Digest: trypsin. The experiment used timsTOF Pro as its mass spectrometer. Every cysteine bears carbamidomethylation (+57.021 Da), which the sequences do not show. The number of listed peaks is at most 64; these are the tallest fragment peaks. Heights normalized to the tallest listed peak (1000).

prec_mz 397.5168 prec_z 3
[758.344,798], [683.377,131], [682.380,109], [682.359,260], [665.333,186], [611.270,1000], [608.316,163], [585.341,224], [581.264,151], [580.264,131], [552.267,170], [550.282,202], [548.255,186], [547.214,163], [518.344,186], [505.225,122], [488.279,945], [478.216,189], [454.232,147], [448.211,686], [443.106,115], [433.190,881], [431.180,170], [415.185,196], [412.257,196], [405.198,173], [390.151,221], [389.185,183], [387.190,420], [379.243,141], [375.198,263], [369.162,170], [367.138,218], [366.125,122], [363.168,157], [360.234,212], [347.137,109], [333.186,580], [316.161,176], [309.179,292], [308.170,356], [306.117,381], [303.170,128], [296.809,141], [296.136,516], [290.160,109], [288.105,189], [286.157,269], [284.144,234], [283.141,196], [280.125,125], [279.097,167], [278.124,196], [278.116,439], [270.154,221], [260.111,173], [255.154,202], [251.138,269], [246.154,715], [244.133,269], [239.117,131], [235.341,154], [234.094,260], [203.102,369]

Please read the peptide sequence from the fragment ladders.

The uncharged mass of the precursor at m/z 397.5168 (3+) is 1189.529 Da.

The y ladder begins at 19.018 (water plus a proton) and is read from the C-terminus:
y2 246.154: +227.136 = possibly A + R, or L/I + N, or Q + V (order not shown)
y3 333.186: +87.032 = S
y4 448.211: +115.025 = D
y5 611.270: +163.059 = Y
y6 758.344: +147.074 = F
Whole peptide (MH+) minus the last y ion: 432.19 = an unread stretch

The b-ion series, read from the N-terminus, with a start of 1.007 (one proton):
b2 239.117: +238.110 = possibly H + T (order not shown)
b3 296.136: +57.019 = G
b4 433.190: +137.054 = H
b5 580.264: +147.074 = F

What the steps support is {238.110}GHFYDS{227.136}; they leave the rest open.

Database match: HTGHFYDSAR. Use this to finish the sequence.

Gap 238.110 -> HT (238.107)
Gap 227.136 -> AR (227.138)
Calculated mass 1189.526 Da; observed 1189.529 Da.

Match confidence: secure
Ions assigned: 239.117 b2; 246.154 y2; 278.124 b3-H2O; 296.136 b3; 316.161 y3-NH3; 333.186 y3; 363.168 b6-H2O++; 366.125 int(YDS); 405.198 a4; 415.185 b4-H2O; 431.180 y4-NH3; 433.190 b4; 448.211 y4; 552.267 a5; 580.264 b5; 611.270 y5; 758.344 y6